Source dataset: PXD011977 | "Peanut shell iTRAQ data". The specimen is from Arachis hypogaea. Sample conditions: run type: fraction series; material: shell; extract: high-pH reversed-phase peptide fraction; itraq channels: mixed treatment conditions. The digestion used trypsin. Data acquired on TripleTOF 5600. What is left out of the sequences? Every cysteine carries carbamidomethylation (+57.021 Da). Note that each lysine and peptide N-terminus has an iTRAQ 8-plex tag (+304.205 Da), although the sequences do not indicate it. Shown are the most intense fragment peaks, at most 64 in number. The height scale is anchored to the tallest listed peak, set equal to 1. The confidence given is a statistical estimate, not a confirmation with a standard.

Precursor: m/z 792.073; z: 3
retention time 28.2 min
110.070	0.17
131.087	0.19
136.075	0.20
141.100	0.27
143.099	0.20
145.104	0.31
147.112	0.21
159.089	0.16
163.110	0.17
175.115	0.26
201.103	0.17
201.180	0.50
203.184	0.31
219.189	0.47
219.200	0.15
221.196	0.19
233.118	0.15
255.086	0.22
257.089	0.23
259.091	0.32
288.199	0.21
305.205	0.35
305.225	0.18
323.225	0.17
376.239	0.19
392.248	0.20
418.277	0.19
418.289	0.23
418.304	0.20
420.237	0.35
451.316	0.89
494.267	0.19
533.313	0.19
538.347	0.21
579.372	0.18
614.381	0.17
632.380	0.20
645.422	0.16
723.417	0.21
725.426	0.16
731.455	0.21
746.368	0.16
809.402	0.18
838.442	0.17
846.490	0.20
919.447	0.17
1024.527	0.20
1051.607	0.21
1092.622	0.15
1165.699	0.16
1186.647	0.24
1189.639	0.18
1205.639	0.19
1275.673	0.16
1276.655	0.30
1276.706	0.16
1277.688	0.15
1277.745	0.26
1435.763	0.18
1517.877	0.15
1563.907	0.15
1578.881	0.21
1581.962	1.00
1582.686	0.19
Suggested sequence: DLVVDM(+15.99)TNFYNQYK
Chance of being right: 0.99
Other contenders: -
Modifications: oxidation on M6
Elemental formula: C93[13C]14H164N24[15N]2O32S
Calculated monoisotopic mass: 2373.2136 Da
Explained intensity: 18%
Backbone bonds with an ion: 7 of 13
Residues whose order the peaks leave open: M6-Q12
Matched peaks: 136.075 (imm Y), 392.248 (a(1)), 420.237 (b(1)), 451.316 (y(1)), 533.313 (b(2)), 614.381 (y(2)), 632.380 (b(3)), 725.426 (y(3)-NH3), 731.455 (b(4)), 846.490 (b(5))